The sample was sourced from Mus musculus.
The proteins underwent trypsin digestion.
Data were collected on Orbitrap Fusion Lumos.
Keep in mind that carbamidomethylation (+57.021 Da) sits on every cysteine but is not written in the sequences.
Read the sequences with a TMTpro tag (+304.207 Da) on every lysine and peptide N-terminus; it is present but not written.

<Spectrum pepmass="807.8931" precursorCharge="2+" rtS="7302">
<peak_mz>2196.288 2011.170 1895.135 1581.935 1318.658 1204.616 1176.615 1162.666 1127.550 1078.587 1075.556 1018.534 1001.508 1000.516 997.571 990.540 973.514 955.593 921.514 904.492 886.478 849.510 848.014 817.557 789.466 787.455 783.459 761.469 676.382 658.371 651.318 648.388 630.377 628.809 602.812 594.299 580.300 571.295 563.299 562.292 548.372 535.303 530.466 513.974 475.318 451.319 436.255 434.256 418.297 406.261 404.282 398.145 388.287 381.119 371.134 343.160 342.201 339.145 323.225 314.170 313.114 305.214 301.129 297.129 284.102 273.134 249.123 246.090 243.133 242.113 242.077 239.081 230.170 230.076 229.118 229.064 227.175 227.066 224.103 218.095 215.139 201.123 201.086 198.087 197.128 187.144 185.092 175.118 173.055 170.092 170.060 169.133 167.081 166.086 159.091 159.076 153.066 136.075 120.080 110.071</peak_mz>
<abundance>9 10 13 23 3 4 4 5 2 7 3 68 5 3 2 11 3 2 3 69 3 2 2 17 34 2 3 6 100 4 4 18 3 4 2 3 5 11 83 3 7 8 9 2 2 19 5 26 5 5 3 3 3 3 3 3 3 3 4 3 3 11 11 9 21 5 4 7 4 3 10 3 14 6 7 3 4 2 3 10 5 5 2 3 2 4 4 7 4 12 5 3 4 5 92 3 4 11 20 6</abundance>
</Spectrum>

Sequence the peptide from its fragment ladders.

In neutral form, the 2+ precursor at m/z 807.8931 has a mass of 1613.772 Da.

b ions, from the N-terminus, starting at a proton (1.007):
b1 434.256: +433.249 = E with the terminal +304.21
b2 563.299: +129.043 = E
b3 676.382: +113.083 = L/I
b4 789.466: +113.084 = L/I
b5 904.492: +115.026 = D
b6 1018.534: +114.042 = N
b7 1204.616: +186.082 = W
b8 1318.658: +114.042 = N
Remaining mass between the last b ion and MH+ - H2O: 278.11 = a gap, perhaps F + M

These singly charged ions give only part of the sequence: EELLDNWN{278.11}. L is written for L/I.

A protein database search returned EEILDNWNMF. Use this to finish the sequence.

278.11 = MF (calculated 278.109)
The whole peptide comes to 1613.772 Da, against 1613.772 measured.

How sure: 0.99
Peak labels:
676.382 → b3
159.091 → imm. W
563.299 → b2
904.492 → b5
1018.534 → b6
789.466 → b4
434.256 → b1
120.080 → imm. F
648.388 → a3
305.214 → whole tag
990.540 → a6
301.129 → internal-NW
218.095 → internal-NM-CO
297.129 → y2
535.303 → a2
246.090 → internal-NM
229.118 → internal-LD
761.469 → a4
230.076 → internal-DN
215.139 → internal-EI-CO
406.261 → a1
166.086 → y1
201.123 → internal-LD-CO
273.134 → internal-NW-CO
1001.508 → b6-NH3
658.371 → b3-H2O
1204.616 → b7
243.133 → internal-EI
1176.615 → a7
227.175 → internal-IL
343.160 → internal-LDN
342.201 → internal-ILD
1000.516 → b6-H2O
1318.658 → b8
886.478 → b5-H2O